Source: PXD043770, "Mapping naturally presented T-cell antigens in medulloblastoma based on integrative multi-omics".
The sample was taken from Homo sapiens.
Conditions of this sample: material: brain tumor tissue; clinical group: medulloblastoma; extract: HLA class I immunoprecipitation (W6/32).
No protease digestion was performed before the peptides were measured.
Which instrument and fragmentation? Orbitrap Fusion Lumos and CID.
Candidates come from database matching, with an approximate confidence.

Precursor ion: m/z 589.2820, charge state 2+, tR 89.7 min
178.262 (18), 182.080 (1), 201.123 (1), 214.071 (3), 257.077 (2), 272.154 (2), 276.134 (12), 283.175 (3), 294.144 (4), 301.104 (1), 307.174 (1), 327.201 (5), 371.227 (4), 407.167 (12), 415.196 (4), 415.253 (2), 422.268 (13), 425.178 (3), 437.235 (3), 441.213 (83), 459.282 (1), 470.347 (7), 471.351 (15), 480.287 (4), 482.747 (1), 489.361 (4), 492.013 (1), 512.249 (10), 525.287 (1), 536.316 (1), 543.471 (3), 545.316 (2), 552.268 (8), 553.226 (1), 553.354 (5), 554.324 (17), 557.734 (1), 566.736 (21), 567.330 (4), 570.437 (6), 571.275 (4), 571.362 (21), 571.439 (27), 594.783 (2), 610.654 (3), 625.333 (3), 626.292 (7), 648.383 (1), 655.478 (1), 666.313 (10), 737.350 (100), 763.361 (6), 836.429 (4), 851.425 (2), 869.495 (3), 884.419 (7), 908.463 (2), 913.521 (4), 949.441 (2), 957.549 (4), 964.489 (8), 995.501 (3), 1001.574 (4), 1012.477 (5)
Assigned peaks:
ion	m/z
y2-H2O	276.13
y2	294.14
y3	441.21
y4	512.25
b4	553.23
y5	625.33
b5	666.31
b6	737.35
y7	851.43
b7	884.42
b8	1012.48
Suggested sequence: YYPELAFQF, 0.99
Modified residues: none
Formula: C60H76N10O15
Monoisotopic mass: 1176.5492 Da
Explained intensity: 45%
Backbone bonds with an ion: 6 of 8
Observed mass: 1176.549 Da
Order taken from the database: P3-E4